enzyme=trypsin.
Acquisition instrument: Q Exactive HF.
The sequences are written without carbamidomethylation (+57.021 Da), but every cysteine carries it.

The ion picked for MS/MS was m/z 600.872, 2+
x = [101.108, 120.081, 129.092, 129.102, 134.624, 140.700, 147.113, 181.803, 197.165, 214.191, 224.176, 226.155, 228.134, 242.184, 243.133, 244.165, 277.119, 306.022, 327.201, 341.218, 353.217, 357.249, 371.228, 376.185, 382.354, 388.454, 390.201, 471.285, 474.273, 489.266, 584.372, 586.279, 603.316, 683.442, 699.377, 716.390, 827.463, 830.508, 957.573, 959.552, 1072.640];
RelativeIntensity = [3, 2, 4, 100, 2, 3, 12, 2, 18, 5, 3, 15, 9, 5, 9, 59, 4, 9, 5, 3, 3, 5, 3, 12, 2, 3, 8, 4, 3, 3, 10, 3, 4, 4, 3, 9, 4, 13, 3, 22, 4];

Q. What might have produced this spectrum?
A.
1. KIEFVLNLPK | 0.99

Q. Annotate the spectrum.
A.
  147.113 y(1) +K
  244.165 y(2) +P
  357.249 y(3) +L
  471.285 y(4) +N
  584.372 y(5) +L
  683.442 y(6) +V
  830.508 y(7) +F
  959.552 y(8) +E
  1072.640 y(9) +I
  242.184 b(2) +KI
  371.228 b(3) +E
  957.573 b(8)
  129.102 y(1)-H2O
  226.155 y(2)-H2O
  224.176 b(2)-H2O
  353.217 b(3)-H2O
  827.463 b(7)-NH3
  101.108 a(1)
  214.191 a(2)
  228.134 internal LN
  243.133 internal IE
  277.119 internal EF
  327.201 internal VLN
  341.218 internal LNL
  376.185 internal EFV
  390.201 internal IEF
  489.266 internal IEFV
  120.081 immonium F

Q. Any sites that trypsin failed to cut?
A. 1: after K1.

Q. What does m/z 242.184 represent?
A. The signal at m/z 242.184 corresponds to b(2), namely the first 2 residues (KI), charge 1+.